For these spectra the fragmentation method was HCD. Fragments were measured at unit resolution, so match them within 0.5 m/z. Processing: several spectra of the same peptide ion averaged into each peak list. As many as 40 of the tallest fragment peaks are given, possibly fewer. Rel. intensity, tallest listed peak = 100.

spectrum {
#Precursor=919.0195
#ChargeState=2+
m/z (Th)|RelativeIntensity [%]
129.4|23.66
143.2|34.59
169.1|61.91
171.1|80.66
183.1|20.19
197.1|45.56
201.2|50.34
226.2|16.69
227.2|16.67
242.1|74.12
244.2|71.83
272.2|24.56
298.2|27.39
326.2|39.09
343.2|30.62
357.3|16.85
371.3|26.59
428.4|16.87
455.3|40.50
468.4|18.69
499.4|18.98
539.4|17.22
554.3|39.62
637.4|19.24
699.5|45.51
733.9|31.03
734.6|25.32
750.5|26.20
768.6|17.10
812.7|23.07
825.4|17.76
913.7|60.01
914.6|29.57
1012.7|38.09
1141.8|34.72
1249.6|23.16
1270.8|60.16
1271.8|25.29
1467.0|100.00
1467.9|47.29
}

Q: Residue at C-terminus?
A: The residue is lysine (K).

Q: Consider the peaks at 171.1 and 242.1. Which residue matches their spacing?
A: The gap equals 71.0 and corresponds to alanine (A), which has a residue mass of 71.0.

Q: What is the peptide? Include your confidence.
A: VAAEPVEEVTISIAALPK, 99%

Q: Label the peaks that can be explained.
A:
- a2+, 143.2
- b2+, 171.1
- y2-H2O+, 226.2
- b3+, 242.1
- y2+, 244.2
- a4+, 343.2
- y3+, 357.3
- b4+, 371.3
- y4+, 428.4
- b5+, 468.4
- y5+, 499.4
- a6+, 539.4
- y7+, 699.5
- y14++, 733.9
- y8+, 812.7
- b8+, 825.4
- y9+, 913.7
- y9+ isotope, 914.6
- y10+, 1012.7
- y11+, 1141.8
- y12+, 1270.8
- y12+ isotope, 1271.8
- y14+, 1467.0
- y14+ isotope, 1467.9

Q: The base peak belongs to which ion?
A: m/z 1467.0 is assigned as y14+, that is, the last 14 residues (PVEEVTISIAALPK), charge 1+.

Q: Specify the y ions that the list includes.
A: y2, y3, y4, y5, y7, y8, y9, y10, y11, y12 and y14.